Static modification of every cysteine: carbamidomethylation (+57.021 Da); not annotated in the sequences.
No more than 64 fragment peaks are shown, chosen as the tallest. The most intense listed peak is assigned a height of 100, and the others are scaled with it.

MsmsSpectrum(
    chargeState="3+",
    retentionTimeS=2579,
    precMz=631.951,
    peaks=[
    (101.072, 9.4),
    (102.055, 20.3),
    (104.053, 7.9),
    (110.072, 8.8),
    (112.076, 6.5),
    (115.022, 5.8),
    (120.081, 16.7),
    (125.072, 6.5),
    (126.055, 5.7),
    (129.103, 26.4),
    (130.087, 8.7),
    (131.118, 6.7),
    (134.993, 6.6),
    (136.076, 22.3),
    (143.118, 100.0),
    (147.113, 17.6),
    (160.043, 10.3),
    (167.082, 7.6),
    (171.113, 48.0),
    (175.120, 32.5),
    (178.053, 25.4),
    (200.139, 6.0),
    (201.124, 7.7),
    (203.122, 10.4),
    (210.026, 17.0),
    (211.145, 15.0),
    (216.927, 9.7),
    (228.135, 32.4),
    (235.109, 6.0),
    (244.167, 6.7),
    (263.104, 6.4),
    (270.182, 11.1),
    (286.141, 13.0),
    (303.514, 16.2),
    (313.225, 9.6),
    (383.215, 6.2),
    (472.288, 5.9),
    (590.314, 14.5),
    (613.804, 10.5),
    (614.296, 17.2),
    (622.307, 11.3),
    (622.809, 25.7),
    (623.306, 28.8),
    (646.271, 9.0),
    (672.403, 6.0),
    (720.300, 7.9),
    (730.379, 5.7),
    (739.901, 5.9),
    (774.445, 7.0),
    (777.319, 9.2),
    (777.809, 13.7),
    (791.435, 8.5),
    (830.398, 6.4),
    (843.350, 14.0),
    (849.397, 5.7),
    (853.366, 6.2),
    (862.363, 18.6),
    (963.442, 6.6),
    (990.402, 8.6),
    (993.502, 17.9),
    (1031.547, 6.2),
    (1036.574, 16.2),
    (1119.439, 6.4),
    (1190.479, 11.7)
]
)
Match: unidentified
Precursor neutral mass: 1892.831 Da

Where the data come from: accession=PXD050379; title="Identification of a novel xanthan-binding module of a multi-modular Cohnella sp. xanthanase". Sample source (organism): Cohnella sp. The sample: strain: 56 VKM B-36720; genome: JAZDQE000000000; material: culture supernatant (secretome); extract: in-gel tryptic digest. For digestion, trypsin was used. MS instrument: Q Exactive HF | fragmentation: HCD.